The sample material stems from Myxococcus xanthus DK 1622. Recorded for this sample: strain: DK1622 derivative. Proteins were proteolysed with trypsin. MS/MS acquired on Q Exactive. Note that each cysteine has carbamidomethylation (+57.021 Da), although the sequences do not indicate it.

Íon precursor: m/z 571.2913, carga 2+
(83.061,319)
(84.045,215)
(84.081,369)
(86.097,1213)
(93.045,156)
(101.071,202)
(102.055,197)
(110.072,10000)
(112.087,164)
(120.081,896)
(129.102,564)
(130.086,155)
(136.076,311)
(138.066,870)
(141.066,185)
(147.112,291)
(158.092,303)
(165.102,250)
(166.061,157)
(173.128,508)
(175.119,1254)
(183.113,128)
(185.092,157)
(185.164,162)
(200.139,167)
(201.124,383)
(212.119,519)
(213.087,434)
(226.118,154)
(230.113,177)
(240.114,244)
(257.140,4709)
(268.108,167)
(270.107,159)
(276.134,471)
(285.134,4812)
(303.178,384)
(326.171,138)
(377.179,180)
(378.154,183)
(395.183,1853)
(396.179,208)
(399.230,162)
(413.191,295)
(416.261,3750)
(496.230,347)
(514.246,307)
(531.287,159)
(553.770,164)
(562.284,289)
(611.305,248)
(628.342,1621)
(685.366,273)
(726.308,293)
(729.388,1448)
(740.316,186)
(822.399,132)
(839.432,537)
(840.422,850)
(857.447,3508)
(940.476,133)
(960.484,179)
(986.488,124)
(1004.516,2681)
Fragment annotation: 84.045 (Q-NH3 immonium) | 86.097 (L/I immonium) | 101.071 (Q immonium) | 110.072 (H immonium) | 112.087 (R-NH3 immonium) | 120.081 (F immonium) | 158.092 (y1-NH3) | 175.119 (y1) | 185.092 (int. PD-CO) | 213.087 (int. PD) | 230.113 (int. QT) | 257.140 (a2) | 276.134 (int. FQ) | 285.134 (b2) | 303.178 (y3) | 326.171 (int. PDI) | 377.179 (int. FQT) | 395.183 (b3-H2O) | 399.230 (y4-NH3) | 413.191 (b3) | 416.261 (y4) | 496.230 (b4-H2O) | 531.287 (y5) | 562.284 (precursor-H2O^2+) | 628.342 (y6) | 729.388 (y7) | 839.432 (y8-H2O) | 840.422 (y8-NH3) | 857.447 (y8) | 1004.516 (y9)
Best hit: HFQTPDIGAR [99%]
Molecular formula: C50H76N16O15 | Calculated mass: 1140.5676 Da | Matched intensity: 83% | Bond coverage: 8 of 9 | Source protein: FHA domain protein (MXAN_1361, Q1DCK5) | Species: Myxococcus xanthus | Neutral mass: 1140.568 Da